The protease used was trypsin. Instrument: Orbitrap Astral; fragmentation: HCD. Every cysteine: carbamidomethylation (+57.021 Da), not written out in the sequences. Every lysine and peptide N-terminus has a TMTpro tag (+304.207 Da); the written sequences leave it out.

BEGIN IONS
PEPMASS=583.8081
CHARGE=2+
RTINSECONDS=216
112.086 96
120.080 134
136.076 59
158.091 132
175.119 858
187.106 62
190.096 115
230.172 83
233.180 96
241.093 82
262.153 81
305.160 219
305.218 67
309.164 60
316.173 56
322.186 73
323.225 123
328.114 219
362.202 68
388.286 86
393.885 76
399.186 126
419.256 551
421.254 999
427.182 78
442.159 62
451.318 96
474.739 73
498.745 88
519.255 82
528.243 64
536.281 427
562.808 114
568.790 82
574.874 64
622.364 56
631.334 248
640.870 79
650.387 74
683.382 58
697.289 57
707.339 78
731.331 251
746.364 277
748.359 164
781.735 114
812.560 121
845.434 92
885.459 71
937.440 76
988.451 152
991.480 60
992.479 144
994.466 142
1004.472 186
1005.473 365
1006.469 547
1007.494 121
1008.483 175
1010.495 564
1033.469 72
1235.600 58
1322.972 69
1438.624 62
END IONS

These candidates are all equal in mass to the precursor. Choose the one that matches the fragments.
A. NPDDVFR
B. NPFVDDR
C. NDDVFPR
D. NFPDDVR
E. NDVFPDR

A (NPDDVFR). b and y ions with a match: 9 for A, 3 for B, 3 for C, 3 for D and 3 for E.

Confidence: almost certain, 98%
Peak identities: 175.119 y1, 322.186 y2, 421.254 y3, 536.281 y4, 748.359 y6, 419.256 b1, 631.334 b3, 746.364 b4, 845.434 b5, 158.091 y1-NH3, 305.160 y2-NH3, 519.255 y4-NH3, 731.331 y6-NH3, 328.114 int. PDD, 427.182 int. PDDV, 112.086 immonium R-NH3, 120.080 immonium F